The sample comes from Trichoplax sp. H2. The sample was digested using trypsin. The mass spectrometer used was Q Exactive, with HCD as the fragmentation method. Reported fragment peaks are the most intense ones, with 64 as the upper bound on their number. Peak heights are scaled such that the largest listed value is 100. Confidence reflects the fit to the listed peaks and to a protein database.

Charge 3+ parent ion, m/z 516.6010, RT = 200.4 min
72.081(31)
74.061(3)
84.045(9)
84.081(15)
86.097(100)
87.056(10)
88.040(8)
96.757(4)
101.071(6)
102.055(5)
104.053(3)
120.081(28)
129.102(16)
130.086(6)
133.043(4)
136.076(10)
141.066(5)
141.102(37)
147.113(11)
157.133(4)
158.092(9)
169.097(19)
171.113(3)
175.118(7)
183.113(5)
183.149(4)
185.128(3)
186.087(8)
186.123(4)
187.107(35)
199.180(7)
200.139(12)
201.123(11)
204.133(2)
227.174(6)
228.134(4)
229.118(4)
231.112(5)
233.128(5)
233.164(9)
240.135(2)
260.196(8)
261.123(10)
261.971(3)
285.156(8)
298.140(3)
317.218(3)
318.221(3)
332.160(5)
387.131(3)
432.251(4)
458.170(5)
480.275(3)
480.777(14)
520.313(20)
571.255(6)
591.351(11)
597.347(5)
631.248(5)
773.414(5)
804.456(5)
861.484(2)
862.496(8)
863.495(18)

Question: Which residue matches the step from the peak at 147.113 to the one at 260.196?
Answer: Peak-to-peak difference 113.083; matches leucine or isoleucine (L/I), residue mass 113.084.

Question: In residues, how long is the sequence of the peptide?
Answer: Peptide length = 14 residues.

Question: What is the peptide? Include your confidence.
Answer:
* NAVEC(+57.02)GLNVAPYIK (confidence 99%)

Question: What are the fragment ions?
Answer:
mz,ion
147.113,y1
74.061,y1++
260.196,y2
520.313,y4
591.351,y5
804.456,y7
186.087,b2
285.156,b3
631.248,b6
129.102,y1-H2O
130.086,y1-NH3
87.056,a1
158.092,a2
332.160,internal-APY
72.081,imm(V)
84.045,imm(E-H2O)
84.081,imm(K-NH3)
86.097,imm(L/I)
102.055,imm(E)
133.043,imm(C(cam))
136.076,imm(Y)

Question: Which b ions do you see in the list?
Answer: b2, b3 and b6.